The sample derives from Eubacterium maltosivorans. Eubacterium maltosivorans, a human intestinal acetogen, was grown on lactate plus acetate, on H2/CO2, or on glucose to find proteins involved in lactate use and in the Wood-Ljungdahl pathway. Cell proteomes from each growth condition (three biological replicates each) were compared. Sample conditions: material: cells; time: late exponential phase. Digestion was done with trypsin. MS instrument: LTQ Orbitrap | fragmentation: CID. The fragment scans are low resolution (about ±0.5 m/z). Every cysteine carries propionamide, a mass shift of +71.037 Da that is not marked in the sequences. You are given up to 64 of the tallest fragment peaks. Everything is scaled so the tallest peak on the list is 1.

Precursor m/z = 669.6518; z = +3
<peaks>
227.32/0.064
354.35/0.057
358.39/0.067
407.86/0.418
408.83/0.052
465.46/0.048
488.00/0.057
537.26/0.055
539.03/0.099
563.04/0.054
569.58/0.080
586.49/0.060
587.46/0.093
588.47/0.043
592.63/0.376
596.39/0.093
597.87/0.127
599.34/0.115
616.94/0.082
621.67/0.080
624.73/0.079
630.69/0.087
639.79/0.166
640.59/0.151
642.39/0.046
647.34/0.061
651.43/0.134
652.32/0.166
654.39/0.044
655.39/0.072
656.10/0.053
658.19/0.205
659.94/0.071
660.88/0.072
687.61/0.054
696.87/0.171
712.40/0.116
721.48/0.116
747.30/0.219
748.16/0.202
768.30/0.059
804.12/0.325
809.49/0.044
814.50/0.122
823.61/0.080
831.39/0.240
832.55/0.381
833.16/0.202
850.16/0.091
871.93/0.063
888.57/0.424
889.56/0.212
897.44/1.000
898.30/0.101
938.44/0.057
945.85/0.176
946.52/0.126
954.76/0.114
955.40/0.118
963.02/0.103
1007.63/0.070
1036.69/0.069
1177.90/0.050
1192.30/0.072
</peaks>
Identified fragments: y6 (814.50) | y6^2+ (407.86) | y7^2+ (465.46) | y8^2+ (539.03) | y9^2+ (596.39) | y10^2+ (639.79) | y12^2+ (747.30) | y13^2+ (804.12) | y14^2+ (832.55) | y16^2+ (954.76) | y9-H2O^2+ (587.46) | b6-NH3 (599.34) | b7-NH3 (712.40)
Assignment: VDEGNTLSDFDPEEKRR 0.99
Error: -0.3 ppm
Bonds covered: 9 of 16
Protein: Elongation factor G (fusA, A0A4P9CBN8)
Position in protein: 42-58
Protein's organism: Eubacterium maltosivorans
Residues whose order the peaks leave open: D2-E3, T6-L7, P12-R17